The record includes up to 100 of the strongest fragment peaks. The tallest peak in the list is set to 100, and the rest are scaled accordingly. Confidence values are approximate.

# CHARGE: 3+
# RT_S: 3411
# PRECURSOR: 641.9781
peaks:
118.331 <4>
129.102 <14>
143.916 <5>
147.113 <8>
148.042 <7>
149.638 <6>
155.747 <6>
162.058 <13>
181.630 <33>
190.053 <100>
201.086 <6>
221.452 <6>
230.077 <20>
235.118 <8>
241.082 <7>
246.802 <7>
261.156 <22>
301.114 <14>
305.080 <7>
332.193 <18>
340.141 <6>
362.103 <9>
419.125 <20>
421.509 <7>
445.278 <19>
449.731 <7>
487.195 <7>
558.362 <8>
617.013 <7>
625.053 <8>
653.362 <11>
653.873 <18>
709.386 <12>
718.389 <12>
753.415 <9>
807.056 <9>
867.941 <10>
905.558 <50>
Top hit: [Acetyl]-M[Oxidation]DGGAEGSQQPHLILANK
Certainty: very strong, 99%
Molecular formula: C80H130N24O29S; Calculated mass: 1922.9156 Da; Intensity explained: 69%; Backbone bonds with an ion: 11 of 17; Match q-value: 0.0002; Observed mass: 1922.912 Da
Fragment assignments:
y1	147.113
y2	261.156
y3	332.193
y4	445.278
y5	558.362
y8	905.558
y12^2	653.362
y14^2	753.415
y17^2	867.941
b1	190.053
b2	305.080
b3	362.103
b4	419.125
y1-18	129.102
b2-64	241.082
a1	162.058
int. AE	201.086
int. DGG	230.077
int. PH	235.118
int. DGGA	301.114

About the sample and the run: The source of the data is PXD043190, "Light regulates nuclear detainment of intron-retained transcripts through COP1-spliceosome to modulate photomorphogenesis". The sample was sourced from Arabidopsis thaliana. Sample details: genotype: DCS3 overexpression (HA tag); treatment: immunoprecipitation bait DCS3 (HA tag). Enzymatic digestion was performed using trypsin. Note that the data were acquired on Orbitrap Fusion with HCD fragmentation.